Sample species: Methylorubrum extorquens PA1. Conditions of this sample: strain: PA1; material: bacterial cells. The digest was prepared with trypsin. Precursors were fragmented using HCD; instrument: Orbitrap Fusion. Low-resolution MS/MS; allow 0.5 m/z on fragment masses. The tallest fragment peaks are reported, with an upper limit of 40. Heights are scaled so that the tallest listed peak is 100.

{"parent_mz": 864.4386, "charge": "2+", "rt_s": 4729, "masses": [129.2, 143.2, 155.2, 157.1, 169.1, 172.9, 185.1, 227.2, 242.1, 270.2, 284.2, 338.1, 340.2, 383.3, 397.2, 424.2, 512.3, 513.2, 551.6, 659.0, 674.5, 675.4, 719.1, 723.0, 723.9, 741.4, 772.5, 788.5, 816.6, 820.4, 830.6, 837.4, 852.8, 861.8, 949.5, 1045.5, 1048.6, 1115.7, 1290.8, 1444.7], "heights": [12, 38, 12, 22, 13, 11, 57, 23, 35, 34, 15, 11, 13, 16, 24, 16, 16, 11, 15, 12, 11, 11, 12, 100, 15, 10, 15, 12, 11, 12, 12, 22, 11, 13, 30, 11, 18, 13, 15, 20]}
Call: AIVPGLEVETMSYYR, probability 0.99
Precursor error: +1.5 ppm; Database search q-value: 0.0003; Observed mass: 1726.863 Da; Order not fixed by the main ion series: A1-I2, T10-Y13, Y14-R15
Peak annotations: 338.1 y2, 820.4 y6, 949.5 y7, 1048.6 y8, 1290.8 y10, 674.5 y11++, 1444.7 y12, 723.0 y12++, 772.5 y13++, 185.1 b2, 284.2 b3, 551.6 b6, 157.1 a2 or y1-H2O